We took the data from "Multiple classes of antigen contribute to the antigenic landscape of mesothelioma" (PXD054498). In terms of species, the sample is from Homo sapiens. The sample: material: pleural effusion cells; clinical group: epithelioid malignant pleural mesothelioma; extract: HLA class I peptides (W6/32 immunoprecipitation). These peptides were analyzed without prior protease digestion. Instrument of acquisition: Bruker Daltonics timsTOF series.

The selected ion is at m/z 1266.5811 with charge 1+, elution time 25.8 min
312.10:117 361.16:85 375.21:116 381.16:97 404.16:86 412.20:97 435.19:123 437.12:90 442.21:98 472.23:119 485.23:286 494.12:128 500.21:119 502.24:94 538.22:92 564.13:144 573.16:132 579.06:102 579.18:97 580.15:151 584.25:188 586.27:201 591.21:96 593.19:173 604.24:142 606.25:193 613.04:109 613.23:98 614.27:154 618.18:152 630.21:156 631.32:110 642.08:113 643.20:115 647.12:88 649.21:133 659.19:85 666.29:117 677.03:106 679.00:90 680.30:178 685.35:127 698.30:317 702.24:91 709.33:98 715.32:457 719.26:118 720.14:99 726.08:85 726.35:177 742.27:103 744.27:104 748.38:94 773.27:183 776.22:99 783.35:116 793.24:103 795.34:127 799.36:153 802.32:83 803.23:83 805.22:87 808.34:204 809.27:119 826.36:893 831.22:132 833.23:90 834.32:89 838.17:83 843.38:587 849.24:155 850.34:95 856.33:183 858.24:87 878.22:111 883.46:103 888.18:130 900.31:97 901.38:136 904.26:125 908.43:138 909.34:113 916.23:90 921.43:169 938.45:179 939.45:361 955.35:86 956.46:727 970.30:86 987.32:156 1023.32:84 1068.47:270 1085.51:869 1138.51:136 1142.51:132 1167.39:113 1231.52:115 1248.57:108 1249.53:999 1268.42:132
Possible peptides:
  QTELENQLEY | 0.99
Modifications: none; Calculated monoisotopic mass: 1265.5776 Da; Error: -3.0 ppm; Bonds covered: 8 of 9; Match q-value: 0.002; Source protein: Serine/threonine-protein kinase TAO3 (TAOK3, Q9H2K8); Residues: 680-689; Residues whose order the peaks leave open: T2-E3
Identified fragments: y5 = 666.29; y6 +E = 795.34; y7 +L = 908.43; y9 +TE = 1138.51; b4 = 472.23; b6 +EN = 715.32; b7 +Q = 843.38; b8 +L = 956.46; b9 +E = 1085.51; b5-NH3 = 584.25; b6-NH3 = 698.30; b7-NH3 = 826.36; b8-H2O = 938.45; b8-NH3 = 939.45; b9-NH3 = 1068.47; precursor-H2O = 1248.57; precursor-NH3 = 1249.53; int LENQ = 485.23